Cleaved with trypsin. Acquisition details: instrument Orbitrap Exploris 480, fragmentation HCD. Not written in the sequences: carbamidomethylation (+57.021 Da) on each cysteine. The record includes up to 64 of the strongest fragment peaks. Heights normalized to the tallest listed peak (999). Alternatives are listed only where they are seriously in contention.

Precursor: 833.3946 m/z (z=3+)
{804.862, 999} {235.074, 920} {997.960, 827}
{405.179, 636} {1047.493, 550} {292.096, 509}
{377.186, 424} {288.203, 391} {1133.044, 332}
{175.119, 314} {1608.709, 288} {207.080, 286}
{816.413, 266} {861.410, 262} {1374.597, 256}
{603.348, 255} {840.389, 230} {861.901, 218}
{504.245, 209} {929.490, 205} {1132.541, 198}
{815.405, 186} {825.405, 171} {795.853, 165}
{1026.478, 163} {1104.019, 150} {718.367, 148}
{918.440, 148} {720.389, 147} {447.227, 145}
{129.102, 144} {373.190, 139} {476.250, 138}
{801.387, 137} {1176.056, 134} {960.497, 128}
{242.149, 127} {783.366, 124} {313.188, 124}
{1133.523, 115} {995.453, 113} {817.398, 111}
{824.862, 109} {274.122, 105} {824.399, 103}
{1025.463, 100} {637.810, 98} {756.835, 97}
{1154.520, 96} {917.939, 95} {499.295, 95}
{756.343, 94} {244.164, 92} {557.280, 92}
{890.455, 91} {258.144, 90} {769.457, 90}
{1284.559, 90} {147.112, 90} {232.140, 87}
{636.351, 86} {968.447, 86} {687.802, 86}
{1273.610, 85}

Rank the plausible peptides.
- M[Oxidation]SGLVCLLPHGYEGQGPEHSSAR (0.99)

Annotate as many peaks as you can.
175.119 y1
557.280 y5
783.366 y7
840.389 y8
968.447 y9
1025.463 y10
1154.520 y11
1374.597 y13
687.802 y13 2+
756.343 y14 2+
1608.709 y15
804.862 y15 2+
861.410 y16 2+
917.939 y17 2+
997.960 y18 2+
1047.493 y19 2+
1104.019 y20 2+
1132.541 y21 2+
1176.056 y22 2+
235.074 b2
292.096 b3
405.179 b4
504.245 b5
890.455 b8
795.853 y15-H2O 2+
207.080 a2
377.186 a4
476.250 a5
258.144 SGL internal
274.122 CL internal
373.190 LVC internal
918.440 y17 2+ isotope
1133.044 y21 2+ isotope

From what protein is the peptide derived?
2-oxoglutarate dehydrogenase E1 component (sucA, Q1MAW4, Rhizobium johnstonii), residues 793 to 815; it is shared, with other genes numbering 16.

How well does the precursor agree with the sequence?
Error in ppm: +5.7 (calculated m/z 833.3899).

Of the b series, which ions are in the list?
b2, b3, b4, b5 and b8.

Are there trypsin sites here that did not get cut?
None.